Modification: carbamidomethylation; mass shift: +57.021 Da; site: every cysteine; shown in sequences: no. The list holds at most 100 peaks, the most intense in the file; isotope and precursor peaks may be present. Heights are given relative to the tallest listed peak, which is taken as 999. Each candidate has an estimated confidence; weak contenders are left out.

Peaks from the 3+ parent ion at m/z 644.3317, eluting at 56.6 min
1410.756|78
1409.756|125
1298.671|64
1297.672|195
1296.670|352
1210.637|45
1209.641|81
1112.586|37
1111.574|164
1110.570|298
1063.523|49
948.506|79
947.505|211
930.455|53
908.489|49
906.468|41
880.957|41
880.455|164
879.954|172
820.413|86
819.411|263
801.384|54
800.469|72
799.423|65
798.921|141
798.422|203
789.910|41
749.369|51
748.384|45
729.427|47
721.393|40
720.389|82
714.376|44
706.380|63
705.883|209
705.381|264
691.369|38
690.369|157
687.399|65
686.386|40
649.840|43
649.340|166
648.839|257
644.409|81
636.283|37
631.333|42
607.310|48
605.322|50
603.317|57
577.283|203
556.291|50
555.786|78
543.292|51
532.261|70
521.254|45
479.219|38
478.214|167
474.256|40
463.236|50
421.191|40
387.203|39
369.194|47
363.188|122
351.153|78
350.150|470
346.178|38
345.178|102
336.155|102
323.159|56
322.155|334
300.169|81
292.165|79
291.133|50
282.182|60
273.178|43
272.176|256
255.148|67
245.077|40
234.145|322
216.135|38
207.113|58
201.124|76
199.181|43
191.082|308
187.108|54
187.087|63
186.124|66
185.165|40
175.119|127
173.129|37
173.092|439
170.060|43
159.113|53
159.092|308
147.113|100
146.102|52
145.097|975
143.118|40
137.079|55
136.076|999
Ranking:
  TAYWISVYKEIVDESK (99%)
Modifications: none; Molecular formula: C90H135N19O28; Precursor mass error: +0.5 ppm; Matched intensity: 83%; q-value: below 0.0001; From protein: DUF1330 domain-containing protein (FRAAL1385, Q0RQX9); Residues: 2-17; Measured neutral mass: 1929.973 Da; Stretches of unproven order: T1-A2
Ion assignments: 136.076 Y immonium, 137.079 Y immonium isotope, 145.097 a2, 146.102 a2 isotope, 147.113 y1, 159.092 W immonium, 159.113 internal SV-28, 173.092 b2, 173.129 internal IS-28, 187.108 internal SV, 201.124 internal IS, 216.135 y2-18, 234.145 y2, 245.077 internal DE, 272.176 internal WI-28, 273.178 internal WI-28 isotope, 292.165 internal YK, 300.169 internal WI, 322.155 internal YW-28, 323.159 internal YW-28 isotope, 336.155 b3, 345.178 y3-18, 346.178 y3-18 isotope, 350.150 internal YW, 351.153 internal YW isotope, 363.188 y3, 369.194 internal WIS-18, 387.203 internal WIS, 421.191 internal AYW, 463.236 internal YWI, 474.256 y8^2+, 478.214 y4, 479.219 y4 isotope, 555.786 y9^2+, 556.291 y9^2+ isotope, 577.283 y5, 605.322 y10^2+, 648.839 y11^2+, 649.340 y11^2+ isotope, 649.840 y11^2+ 2nd isotope, 690.369 y6, 691.369 y6 isotope, 705.381 y12^2+, 705.883 y12^2+ isotope, 706.380 y12^2+ 2nd isotope, 789.910 y13-17^2+, 798.422 y13^2+, 798.921 y13^2+ isotope, 799.423 y13^2+ 2nd isotope, 819.411 y7, 820.413 y7 isotope, 879.954 y14^2+, 880.455 y14^2+ isotope, 880.957 y14^2+ 2nd isotope, 906.468 y15-18^2+, 947.505 y8, 948.506 y8 isotope, 1110.570 y9, 1111.574 y9 isotope, 1112.586 y9 2nd isotope, 1209.641 y10, 1210.637 y10 isotope, 1296.670 y11, 1297.672 y11 isotope, 1298.671 y11 2nd isotope, 1409.756 y12, 1410.756 y12 isotope

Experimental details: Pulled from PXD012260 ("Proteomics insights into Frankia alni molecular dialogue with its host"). Organism of origin: Frankia alni ACN14a. Recorded for this sample: strain: ACN14a. Cleavage enzyme: trypsin. Measurements were performed with Q Exactive as the instrument.